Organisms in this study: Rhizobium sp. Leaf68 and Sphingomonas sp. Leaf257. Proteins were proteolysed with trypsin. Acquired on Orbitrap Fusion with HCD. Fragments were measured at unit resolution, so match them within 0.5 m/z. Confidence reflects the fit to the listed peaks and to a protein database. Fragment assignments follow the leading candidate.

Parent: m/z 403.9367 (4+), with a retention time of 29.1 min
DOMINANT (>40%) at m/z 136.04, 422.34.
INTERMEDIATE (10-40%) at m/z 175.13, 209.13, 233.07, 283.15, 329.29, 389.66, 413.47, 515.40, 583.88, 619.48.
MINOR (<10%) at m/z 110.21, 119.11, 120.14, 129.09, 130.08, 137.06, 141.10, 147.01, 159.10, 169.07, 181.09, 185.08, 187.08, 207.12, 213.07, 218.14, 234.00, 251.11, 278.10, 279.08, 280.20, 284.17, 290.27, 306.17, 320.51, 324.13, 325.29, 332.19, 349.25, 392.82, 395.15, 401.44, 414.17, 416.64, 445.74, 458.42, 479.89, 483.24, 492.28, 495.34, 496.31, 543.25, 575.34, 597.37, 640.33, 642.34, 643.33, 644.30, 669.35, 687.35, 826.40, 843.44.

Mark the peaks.
ion	m/z
y1 +R	175.13
y2 +D	290.27
y5(2+) +PNR	329.29
y6 +W	843.44
y6(2+)	422.34
y7(2+) +D	479.89
y8(2+) +A	515.40
y9(2+) +H	583.88
y9(3+)	389.66
y10(2+) +A	619.48
b2 +YD	279.08
a2	251.11
y10(3+) or y6-H2O(2+)	413.47
imm. H	110.21
imm. Y	136.04
imm. W	159.10

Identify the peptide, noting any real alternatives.
YDPAHADWPNRDR
Confidence: 99%

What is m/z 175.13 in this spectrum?
mz=175.13; ion=y1; description=the last residue (R), charge 1+

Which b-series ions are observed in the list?
b2.

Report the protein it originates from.
Transketolase (tkt, A0ABU5LTT5, Sphingomonas sanguinis), residues 64 to 76 (not unique: other genes encoding it, 3).